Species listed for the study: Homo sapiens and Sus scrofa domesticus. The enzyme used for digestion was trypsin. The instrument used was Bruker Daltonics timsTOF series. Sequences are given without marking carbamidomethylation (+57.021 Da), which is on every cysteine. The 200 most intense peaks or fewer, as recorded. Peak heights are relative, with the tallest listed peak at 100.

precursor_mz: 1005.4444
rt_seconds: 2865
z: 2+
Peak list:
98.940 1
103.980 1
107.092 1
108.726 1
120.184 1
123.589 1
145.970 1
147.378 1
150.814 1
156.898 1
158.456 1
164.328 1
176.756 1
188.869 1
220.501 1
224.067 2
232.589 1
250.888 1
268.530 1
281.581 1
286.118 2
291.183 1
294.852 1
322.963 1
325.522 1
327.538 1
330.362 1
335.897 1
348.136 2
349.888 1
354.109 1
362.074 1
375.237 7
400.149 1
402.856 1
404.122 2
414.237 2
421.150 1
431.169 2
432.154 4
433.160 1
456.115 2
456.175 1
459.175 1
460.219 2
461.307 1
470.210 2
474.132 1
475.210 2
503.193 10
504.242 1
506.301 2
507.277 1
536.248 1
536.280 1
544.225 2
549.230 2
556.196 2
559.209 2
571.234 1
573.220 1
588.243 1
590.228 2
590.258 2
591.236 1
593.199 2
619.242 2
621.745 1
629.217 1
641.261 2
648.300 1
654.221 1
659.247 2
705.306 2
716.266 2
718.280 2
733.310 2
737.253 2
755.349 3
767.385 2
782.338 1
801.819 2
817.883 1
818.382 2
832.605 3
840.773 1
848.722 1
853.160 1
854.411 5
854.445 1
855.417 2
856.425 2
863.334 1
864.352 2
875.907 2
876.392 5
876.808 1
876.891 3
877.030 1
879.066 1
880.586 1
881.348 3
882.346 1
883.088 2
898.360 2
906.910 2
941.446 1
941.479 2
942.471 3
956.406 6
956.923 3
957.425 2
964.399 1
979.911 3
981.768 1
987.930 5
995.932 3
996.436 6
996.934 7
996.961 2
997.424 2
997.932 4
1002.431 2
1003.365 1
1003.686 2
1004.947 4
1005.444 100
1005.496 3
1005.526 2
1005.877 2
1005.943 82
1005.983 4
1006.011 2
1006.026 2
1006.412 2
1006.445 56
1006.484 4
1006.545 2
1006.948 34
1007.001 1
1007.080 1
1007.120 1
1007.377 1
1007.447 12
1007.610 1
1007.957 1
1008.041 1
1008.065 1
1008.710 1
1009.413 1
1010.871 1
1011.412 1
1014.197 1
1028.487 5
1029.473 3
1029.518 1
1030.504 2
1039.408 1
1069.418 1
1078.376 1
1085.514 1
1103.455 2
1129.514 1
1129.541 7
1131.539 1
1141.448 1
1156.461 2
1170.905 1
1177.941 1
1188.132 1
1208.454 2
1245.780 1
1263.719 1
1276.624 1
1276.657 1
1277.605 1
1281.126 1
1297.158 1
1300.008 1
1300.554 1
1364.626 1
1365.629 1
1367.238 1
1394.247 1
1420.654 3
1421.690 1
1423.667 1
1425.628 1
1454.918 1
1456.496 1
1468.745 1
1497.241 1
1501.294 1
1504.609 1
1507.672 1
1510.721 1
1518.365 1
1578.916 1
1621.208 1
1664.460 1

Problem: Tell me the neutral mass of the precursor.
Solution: The m/z less the proton mass (1.00728), all multiplied by 2, is 2008.874 Da.

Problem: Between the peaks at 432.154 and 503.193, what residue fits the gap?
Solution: They sit 71.039 apart, and that matches alanine (A) (residue mass 71.037).

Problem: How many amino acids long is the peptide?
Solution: 19 residues in total.

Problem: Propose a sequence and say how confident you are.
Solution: VCN[+0.9840]GASGSFTSSSNFMSIR (95%)

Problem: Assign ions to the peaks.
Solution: 375.237 y3, 404.122 int(CN[+0.9840]GA), 432.154 b4, 433.160 b4 iso1, 503.193 b5, 590.228 b6, 591.236 b6 iso1, 716.266 b8-H2O, 767.385 y6, 818.382 y16^2+, 854.411 y7, 855.417 y7 iso1, 856.425 y7 iso2, 863.334 b9-H2O, 875.907 y17^2+, 881.348 b9, 882.346 b9 iso1, 941.446 y8, 964.399 b10-H2O, 996.436 p-H2O^2+, 996.934 p-H2O^2+ iso1, 1005.444 p^2+, 1028.487 y9, 1069.418 b11, 1129.541 y10, 1156.461 b12, 1276.624 y11, 1420.654 y13, 1504.609 b15, 1507.672 y14

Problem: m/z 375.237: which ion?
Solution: mz=375.237; ion=y3; description=the last 3 residues (SIR), charge 1+